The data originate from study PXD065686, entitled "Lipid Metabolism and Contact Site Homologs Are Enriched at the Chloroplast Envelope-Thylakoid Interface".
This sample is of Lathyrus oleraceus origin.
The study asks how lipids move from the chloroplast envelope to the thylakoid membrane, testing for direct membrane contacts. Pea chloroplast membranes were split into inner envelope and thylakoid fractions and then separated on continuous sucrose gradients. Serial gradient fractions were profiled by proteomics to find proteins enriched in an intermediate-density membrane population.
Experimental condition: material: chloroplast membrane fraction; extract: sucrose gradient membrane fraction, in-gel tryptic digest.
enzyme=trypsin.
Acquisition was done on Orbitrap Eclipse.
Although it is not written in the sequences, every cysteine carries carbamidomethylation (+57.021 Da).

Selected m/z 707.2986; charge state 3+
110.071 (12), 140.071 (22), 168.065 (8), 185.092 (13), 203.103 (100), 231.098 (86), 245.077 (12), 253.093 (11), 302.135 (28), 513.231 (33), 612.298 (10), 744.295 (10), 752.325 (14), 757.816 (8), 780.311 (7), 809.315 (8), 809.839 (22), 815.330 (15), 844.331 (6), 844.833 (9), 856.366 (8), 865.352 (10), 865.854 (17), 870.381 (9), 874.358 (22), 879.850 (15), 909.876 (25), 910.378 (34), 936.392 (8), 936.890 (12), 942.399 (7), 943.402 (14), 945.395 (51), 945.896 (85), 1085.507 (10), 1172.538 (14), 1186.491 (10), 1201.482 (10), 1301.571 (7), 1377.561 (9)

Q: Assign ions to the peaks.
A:
- 513.231: y4
- 612.298: y5 +V
- 870.381: y7 +EE
- 1085.507: y9 +SK
- 1172.538: y10 +S
- 1301.571: y11 +E
- 752.325: y13(2+) +SD
- 809.839: y14(2+) +D
- 874.358: y15(2+) +E
- 909.876: y16(2+) +A
- 945.395: y17(2+) +A
- 231.098: b2 +TE
- 302.135: b3 +A
- 865.352: y15-H2O(2+)
- 865.854: y15-NH3(2+)
- 936.392: y17-H2O(2+)
- 936.890: y17-NH3(2+)
- 203.103: a2
- 245.077: int. ED
- 253.093: int. HD
- 110.071: imm(H)
- 910.378: y16(2+) isotope
- 945.896: y17(2+) isotope

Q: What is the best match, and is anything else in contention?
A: TEAAEDSDESSKEEVHDEL 0.99

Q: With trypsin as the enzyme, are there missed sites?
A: Missed after K12; count 1.